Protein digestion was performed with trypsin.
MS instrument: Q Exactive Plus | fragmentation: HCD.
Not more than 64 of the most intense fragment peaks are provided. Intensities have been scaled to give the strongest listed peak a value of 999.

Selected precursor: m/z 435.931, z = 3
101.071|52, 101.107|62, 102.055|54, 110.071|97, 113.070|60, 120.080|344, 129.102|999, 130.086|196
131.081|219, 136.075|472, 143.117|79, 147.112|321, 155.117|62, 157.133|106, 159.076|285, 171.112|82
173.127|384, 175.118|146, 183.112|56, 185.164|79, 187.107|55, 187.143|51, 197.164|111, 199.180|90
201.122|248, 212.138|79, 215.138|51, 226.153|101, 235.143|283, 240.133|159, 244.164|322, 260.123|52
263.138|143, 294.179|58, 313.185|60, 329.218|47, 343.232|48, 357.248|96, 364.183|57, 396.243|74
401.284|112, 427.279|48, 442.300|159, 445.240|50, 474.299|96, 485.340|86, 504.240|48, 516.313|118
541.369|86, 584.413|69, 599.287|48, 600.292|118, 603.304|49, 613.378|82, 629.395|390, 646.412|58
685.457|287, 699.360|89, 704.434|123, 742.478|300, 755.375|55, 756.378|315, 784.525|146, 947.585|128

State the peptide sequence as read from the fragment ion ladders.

The precursor at m/z 435.931 with charge 3+ has a neutral mass of 1304.771 Da.

Reading from the C-terminal end, the y series starts at water plus a proton (19.018):
y1 147.112: +128.094 = K
y2 244.164: +97.052 = P
y3 357.248: +113.084 = L/I
y4 485.340: +128.092 = K
y5 584.413: +99.073 = V
y6 685.457: +101.044 = T
y7 784.525: +99.068 = V
y8 947.585: +163.060 = Y
From the last y ion to the whole peptide (MH+): 358.19 = a gap, not read here

b-ion ladder, read starting at the N-terminus, from a single proton (1.007):
b2 159.076: +158.069 = a gap, perhaps A + S, or G + T
b3 260.123: +101.047 = T

Joining the ladders at b 260.123 and y 947.585: 99.08 = V

Partial sequence: <158.069>TVYVTVKLPK. I and L are not distinguished.

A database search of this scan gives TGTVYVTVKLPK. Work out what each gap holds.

Gap 158.069 -> TG (158.069)
Whole peptide: calculated 1304.770 Da, measured 1304.771.

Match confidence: 0.99
Matched peaks: 129.102: y(1)-H2O; 136.075: imm. Y; 244.164: y(2); 147.112: y(1); 685.457: y(6); 159.076: b(2); 131.081: a(2); 130.086: y(1)-NH3; 442.300: internal-TVKL; 784.525: y(7); 947.585: y(8); 226.153: y(2)-H2O; 357.248: y(3); 474.299: y(8)(2+); 485.340: y(4); 584.413: y(5); 101.107: imm. K; 364.183: internal-TVY; 260.123: b(3); 343.232: y(6)(2+); 504.240: b(5)-H2O; 329.218: internal-TVK